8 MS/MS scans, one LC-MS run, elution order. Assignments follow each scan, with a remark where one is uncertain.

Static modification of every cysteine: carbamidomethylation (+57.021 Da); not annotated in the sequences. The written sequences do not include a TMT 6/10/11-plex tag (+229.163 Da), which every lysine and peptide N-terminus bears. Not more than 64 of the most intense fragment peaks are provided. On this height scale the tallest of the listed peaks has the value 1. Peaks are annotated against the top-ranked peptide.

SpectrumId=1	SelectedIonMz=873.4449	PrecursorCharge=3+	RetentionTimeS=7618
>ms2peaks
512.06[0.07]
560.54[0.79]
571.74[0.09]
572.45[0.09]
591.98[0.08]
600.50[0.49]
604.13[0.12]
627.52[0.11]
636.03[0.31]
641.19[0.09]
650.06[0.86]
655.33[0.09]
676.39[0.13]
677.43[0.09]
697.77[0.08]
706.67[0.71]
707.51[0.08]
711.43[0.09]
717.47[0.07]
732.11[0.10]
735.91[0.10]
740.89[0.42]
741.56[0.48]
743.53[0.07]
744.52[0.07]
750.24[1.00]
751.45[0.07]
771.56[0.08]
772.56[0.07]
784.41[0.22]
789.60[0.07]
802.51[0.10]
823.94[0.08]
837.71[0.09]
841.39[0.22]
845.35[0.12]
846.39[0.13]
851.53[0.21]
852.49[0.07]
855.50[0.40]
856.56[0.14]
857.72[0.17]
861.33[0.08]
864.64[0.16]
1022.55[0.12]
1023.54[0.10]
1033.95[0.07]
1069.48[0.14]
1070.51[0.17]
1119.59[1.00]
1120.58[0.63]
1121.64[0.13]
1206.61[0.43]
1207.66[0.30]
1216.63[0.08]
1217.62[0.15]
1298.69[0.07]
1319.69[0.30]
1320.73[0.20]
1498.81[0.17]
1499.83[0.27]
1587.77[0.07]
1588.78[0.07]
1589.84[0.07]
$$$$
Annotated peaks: 1022.55 [y10+] | 512.06 [y10++] | 1119.59 [y11+ +P] | 560.54 [y11++] | 1206.61 [y12+ +S] | 1319.69 [y13+ +L] | 1069.48 [y21++] | 743.53 [b5+] | 571.74 [b9++] | 600.50 [b10++ +G] | 1298.69 [b11+ +V] | 650.06 [b11++] | 706.67 [b12++ +L] | 1498.81 [b13+ +S] | 750.24 [b13++] | 740.89 [b13-H2O++] | 789.60 [b14-H2O++] | 604.13 [y12++ or y6+] | 1023.54 [y10+ 13C] | 1120.58 [y11+ 13C] | 1207.66 [y12+ 13C] | 1320.73 [y13+ 13C]
Interpretation: GGHYVLNGDGVLSPPGTYEAAGTR with an M+1 precursor [probable]
Mods: only the fixed ones | Theoretical neutral mass: 2616.3135 Da | From protein: ADAMTS-like 5 (Adamtsl5, D3Z689) | Organism: Mus musculus

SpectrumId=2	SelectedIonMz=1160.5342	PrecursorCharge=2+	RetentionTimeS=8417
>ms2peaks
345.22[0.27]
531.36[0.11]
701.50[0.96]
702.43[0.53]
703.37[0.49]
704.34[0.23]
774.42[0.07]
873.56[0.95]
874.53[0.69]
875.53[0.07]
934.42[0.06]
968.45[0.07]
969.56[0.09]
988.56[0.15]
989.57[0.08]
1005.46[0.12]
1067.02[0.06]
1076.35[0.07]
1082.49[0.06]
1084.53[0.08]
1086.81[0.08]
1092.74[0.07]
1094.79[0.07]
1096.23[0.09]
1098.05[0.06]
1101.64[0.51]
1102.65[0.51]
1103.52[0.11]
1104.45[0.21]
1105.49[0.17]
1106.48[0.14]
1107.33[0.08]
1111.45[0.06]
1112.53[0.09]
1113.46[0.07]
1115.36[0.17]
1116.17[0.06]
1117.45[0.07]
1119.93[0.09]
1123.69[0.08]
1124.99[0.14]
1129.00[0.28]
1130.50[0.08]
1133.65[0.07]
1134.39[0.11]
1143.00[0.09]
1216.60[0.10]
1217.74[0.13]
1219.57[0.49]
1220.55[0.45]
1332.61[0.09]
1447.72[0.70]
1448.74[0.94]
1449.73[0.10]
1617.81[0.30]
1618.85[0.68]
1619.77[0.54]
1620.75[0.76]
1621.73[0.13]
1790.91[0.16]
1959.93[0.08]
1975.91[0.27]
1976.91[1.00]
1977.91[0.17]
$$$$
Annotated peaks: 701.50 [y6+] | 873.56 [y8+ +GD] | 988.56 [y9+ +D] | 1101.64 [y10+ +I] | 1216.60 [y11+ +D] | 1617.81 [y15+] | 1975.91 [y19+] | 345.22 [b1+ +N(+0.98)] | 774.42 [b6+] | 934.42 [b7+ +C] | 1005.46 [b8+ +A] | 1104.45 [b9+ +V] | 1219.57 [b10+ +D] | 1332.61 [b11+ +I] | 1447.72 [b12+ +D] | 1084.53 [y10-NH3+] | 531.36 [y4+ or b3+] | 702.43 [y6+ 13C] | 989.57 [y9+ 13C] | 1105.49 [b9+ 13C] | 1220.55 [b10+ 13C]
Interpretation: N(+0.98)GEGDACAVDIDGDGILNER [probable]
Mods: deamidation on N1 | Theoretical neutral mass: 2319.0488 Da | From protein: Thrombospondin-1 (Thbs1, P35441) | Organism: Mus musculus

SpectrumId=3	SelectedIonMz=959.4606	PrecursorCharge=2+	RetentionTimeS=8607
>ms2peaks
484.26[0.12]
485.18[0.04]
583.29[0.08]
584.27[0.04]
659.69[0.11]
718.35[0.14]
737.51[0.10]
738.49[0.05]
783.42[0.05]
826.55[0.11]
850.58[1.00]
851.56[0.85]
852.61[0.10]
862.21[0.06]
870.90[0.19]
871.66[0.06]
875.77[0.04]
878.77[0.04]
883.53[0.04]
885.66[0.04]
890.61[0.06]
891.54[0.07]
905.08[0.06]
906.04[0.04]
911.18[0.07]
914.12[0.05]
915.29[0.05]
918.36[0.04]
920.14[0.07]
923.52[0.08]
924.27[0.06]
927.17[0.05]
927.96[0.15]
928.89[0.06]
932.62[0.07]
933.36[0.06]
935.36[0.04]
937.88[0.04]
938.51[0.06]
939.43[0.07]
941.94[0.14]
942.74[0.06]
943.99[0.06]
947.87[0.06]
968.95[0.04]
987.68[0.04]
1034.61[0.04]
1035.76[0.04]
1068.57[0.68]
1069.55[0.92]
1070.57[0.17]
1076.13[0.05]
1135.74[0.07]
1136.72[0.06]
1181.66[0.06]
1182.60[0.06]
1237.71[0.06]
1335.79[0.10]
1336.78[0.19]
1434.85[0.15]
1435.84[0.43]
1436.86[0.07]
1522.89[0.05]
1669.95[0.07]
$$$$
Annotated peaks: 484.26 [y4+] | 583.29 [y5+ +V] | 783.42 [y7+ +TV] | 1068.57 [y10+ +PST] | 1181.66 [y11+ +L] | 737.51 [b5+] | 850.58 [b6+ +L] | 1034.61 [b8+ +PS] | 1135.74 [b9+ +T] | 1335.79 [b11+ +TV] | 1434.85 [b12+ +V] | 485.18 [y4+ 13C] | 584.27 [y5+ 13C] | 738.49 [b5+ 13C] | 1136.72 [b9+ 13C]
Interpretation: SAYDALPSTTVVSM(+15.99)AC [likely]

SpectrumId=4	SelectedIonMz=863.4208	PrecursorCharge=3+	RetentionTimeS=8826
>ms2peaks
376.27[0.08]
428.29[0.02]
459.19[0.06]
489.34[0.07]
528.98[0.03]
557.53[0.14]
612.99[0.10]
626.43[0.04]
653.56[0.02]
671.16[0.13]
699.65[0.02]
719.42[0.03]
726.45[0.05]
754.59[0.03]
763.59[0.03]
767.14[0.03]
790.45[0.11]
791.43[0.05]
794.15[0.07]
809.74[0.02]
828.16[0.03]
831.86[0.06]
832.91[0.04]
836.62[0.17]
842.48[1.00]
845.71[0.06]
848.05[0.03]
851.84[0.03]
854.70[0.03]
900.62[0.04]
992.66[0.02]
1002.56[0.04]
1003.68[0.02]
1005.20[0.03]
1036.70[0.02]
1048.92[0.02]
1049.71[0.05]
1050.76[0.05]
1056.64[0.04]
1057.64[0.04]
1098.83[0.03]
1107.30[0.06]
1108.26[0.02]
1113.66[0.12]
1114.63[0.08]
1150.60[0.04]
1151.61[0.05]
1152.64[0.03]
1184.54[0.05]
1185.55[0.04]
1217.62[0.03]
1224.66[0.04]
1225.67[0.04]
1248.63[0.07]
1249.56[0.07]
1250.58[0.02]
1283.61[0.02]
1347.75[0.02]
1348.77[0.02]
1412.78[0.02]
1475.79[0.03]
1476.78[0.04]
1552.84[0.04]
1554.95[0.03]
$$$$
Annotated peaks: 376.27 [y1+ +K] | 489.34 [y2+ +L] | 626.43 [y3+ +H] | 1056.64 [y6+ +PDW(+31.99)] | 1113.66 [y7+ +G] | 557.53 [y7++] | 671.16 [y9++ +VQ] | 794.15 [y11++ +MD] | 992.66 [y15++] | 719.42 [b4+] | 790.45 [b5+ +A] | 1002.56 [b7+ +PD] | 1248.63 [b9+ +MD] | 1347.75 [b10+ +V] | 1475.79 [b11+ +Q] | 1224.66 [y8-NH3+] | 842.48 [y12-H2O++] | 791.43 [b5+ 13C] | 1003.68 [b7+ 13C] | 1114.63 [y7+ 13C] | 1249.56 [b9+ 13C] | 1348.77 [b10+ 13C] | 1476.78 [b11+ 13C]
Interpretation: M(+15.99)DINAPDMDVQGPDW(+31.99)HLK [probable]
Mods: oxidation on M1 and dioxidation on W15 | Theoretical neutral mass: 2587.2453 Da | From protein: AHNAK nucleoprotein (Ahnak, E9Q616) | Organism: Mus musculus

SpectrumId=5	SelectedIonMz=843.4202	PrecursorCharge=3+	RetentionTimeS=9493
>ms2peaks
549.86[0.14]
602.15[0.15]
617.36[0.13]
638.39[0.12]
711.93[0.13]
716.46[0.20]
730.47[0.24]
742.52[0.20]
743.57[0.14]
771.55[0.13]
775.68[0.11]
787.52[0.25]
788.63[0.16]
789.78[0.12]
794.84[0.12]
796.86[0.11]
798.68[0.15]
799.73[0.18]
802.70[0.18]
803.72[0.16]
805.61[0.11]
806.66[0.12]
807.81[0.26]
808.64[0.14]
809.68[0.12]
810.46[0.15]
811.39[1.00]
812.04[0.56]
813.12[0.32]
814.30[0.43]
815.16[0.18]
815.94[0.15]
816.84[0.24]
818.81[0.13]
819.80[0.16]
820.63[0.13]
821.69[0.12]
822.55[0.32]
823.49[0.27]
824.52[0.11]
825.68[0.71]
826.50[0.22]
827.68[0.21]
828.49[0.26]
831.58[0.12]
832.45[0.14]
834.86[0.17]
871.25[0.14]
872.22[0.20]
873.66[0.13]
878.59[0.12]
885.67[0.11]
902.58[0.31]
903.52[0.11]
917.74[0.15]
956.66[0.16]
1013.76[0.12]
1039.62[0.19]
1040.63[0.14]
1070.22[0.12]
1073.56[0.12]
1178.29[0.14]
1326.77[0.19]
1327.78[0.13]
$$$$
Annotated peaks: 617.36 [y5+] | 716.46 [y6+ +V] | 787.52 [y7+ +A] | 902.58 [y8+ +D] | 1039.62 [y9+ +H] | 602.15 [y10++ +Y] | 742.52 [b5+] | 1326.77 [b10+] | 814.30 [b12++ +YH] | 956.66 [b15++ +DAV] | 1013.76 [b16++ or y17-H2O++] | 788.63 [y7+ 13C] | 903.52 [y8+ 13C] | 1040.63 [y9+ 13C] | 1327.78 [b10+ 13C]
Interpretation: AIAQELNELDYHDAVNVNDR [possible]

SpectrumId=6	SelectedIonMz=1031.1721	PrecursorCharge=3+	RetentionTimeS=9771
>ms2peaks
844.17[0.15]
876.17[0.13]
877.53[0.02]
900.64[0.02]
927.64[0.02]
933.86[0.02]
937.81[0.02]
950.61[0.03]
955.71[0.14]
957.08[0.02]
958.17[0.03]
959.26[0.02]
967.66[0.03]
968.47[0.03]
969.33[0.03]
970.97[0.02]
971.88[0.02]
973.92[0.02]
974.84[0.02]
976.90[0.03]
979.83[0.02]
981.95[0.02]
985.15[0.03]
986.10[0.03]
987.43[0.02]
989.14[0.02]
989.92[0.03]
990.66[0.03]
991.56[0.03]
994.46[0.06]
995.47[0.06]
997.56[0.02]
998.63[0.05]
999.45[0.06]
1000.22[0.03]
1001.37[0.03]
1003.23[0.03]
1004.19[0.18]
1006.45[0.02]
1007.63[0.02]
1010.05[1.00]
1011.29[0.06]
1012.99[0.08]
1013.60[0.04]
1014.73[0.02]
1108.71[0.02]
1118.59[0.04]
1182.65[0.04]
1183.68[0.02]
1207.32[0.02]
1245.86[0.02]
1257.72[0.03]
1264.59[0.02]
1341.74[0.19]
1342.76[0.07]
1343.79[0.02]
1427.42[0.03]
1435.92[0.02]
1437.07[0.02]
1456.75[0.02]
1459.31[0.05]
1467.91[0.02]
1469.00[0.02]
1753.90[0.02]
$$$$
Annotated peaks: 1341.74 [y12+] | 1456.75 [y13+ +D] | 1753.90 [y16+ +PTV] | 955.71 [y17++ +R] | 1207.32 [y21++] | 1257.72 [y22++ +T] | 1182.65 [b8+] | 1435.92 [b10+ +RP] | 876.17 [b13++ +TVD] | 1459.31 [b24++] | 1004.19 [y18-H2O++] | 1183.68 [b8+ 13C] | 1342.76 [y12+ 13C] | 1437.07 [b10+ 13C]
Interpretation: NSM(+15.99)TVVW(+3.99)DRPTVDGGSEINGYFLER [probable]
Mods: oxidation on M3 and oxidation to kynurenine on W7 | Theoretical neutral mass: 3090.4920 Da | From protein: Titin (Ttn, A2ASS6) | Organism: Mus musculus

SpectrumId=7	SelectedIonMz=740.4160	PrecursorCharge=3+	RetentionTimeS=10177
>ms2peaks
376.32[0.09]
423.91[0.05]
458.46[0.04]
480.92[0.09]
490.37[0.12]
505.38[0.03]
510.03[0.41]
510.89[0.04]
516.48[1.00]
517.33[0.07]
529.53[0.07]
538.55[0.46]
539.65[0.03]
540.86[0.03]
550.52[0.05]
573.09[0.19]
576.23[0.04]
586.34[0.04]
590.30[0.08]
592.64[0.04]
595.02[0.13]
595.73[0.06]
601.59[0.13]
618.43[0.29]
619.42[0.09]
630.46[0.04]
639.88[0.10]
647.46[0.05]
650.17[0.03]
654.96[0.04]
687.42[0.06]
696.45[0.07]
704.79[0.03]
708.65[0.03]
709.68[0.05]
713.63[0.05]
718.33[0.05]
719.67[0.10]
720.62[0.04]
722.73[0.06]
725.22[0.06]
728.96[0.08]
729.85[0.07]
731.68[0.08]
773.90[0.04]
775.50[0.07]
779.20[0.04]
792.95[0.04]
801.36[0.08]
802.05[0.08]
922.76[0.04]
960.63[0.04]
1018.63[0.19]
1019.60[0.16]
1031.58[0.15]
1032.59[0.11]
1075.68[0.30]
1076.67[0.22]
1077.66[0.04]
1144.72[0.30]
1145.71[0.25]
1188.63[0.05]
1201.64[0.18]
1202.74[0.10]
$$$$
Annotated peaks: 376.32 [y1+ +K] | 490.37 [y2+ +N] | 618.43 [y3+ +Q] | 1018.63 [y6+ +PW(+3.99)I] | 510.03 [y6++] | 1075.68 [y7+ +G] | 538.55 [y7++] | 595.02 [y8++ +I] | 687.42 [y10++ +NA] | 505.38 [b2+ +QF] | 647.46 [b4+ +AA] | 775.50 [b5+ +Q] | 960.63 [b7+ +AN] | 480.92 [b7++] | 1031.58 [b8+ +A] | 516.48 [b8++] | 1144.72 [b9+ +I] | 573.09 [b9++] | 1201.64 [b10+ +G] | 601.59 [b10++] | 619.42 [y3+ 13C] | 1032.59 [b8+ 13C] | 1076.67 [y7+ 13C] | 1145.71 [b9+ 13C] | 1202.74 [b10+ 13C]
Interpretation: QFAAQANAIGPW(+3.99)IQNK [probable]
Mods: oxidation to kynurenine on W12 | Theoretical neutral mass: 2218.2264 Da | From protein: Alpha-actinin-2 (Actn2, Q9JI91) | Organism: Mus musculus

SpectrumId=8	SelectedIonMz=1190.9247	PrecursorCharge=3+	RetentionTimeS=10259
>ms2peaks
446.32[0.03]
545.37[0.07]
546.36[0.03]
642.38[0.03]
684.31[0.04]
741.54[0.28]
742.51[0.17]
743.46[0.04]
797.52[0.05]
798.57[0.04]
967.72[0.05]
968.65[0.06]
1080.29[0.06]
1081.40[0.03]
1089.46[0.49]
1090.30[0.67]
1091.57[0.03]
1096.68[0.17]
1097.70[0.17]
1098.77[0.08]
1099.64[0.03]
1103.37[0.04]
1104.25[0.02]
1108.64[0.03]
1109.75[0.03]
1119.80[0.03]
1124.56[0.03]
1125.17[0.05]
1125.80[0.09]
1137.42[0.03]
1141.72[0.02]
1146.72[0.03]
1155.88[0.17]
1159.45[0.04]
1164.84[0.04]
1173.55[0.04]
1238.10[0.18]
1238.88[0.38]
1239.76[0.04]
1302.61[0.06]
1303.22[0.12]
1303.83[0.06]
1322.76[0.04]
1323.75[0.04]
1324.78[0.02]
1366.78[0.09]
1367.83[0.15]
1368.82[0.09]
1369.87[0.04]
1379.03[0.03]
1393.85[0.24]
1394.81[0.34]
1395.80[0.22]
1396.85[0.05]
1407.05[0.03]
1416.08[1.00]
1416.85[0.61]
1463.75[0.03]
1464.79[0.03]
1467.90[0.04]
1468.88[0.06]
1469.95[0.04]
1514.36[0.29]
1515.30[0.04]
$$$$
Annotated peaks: 797.52 [y4+] | 1366.78 [y9+] | 1467.90 [y10+ +T] | 1089.46 [y17++] | 1124.56 [y18++ +A] | 1238.10 [y20++ +PE] | 446.32 [b2+ +ES] | 545.37 [b3+ +V] | 642.38 [b4+ +P] | 741.54 [b5+ +V] | 967.72 [b7+ +PE] | 1096.68 [b8+ +E] | 1322.76 [b10+ +PE] | 1393.85 [b11+ +A] | 1468.88 [b25++] | 546.36 [b3+ 13C] | 742.51 [b5+ 13C]
Interpretation: ESVPVPEEPEAPPASVEETPEETIYEEK with an M+1 precursor [probable]
Mods: only the fixed ones | Theoretical neutral mass: 3568.7602 Da | From protein: Titin (Ttn, A2ASS6) | Organism: Mus musculus

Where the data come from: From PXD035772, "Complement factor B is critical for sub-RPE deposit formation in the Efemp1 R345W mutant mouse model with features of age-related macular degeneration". The material is from Mus musculus. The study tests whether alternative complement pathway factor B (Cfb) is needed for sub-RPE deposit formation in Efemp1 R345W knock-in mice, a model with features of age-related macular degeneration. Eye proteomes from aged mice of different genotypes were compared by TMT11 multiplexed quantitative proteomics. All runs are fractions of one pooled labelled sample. Digestion: trypsin. The instrument in this experiment was Orbitrap Fusion Lumos; ions were fragmented by CID. Fragment tolerance: 0.5 m/z.